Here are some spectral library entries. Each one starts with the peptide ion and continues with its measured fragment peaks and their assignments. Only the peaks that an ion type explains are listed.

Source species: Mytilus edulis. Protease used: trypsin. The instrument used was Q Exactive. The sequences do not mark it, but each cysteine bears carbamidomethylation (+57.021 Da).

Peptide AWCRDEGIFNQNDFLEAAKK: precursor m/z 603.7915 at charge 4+
200.139/16% "int. AK"
215.139/11% "int. LE-CO"
230.128/26% "a2"
243.109/9% "int. NQ"
243.133/10% "int. LE"
258.123/13% "b2"
262.118/17% "int. FN"
275.207/21% "y2"
314.170/11% "int. LEA"
346.245/17% "y3"
417.282/35% "y4"
528.313/10% "y5-H2O"
546.323/35% "y5"
573.305/8% "y10-H2O^2"
573.794/12% "y10-NH3^2"
659.407/43% "y6"
790.325/10% "a6"
806.477/31% "y7"
818.325/21% "b6"
875.345/100% "b7"
921.503/27% "y8"
960.437/50% "a8"
988.425/44% "b8"
1035.548/22% "y9"
1107.503/9% "a9"
1135.498/11% "b9"
1146.576/11% "y10-NH3"
1163.594/11% "y10"
1277.651/10% "y11"
Assignment confidence: confident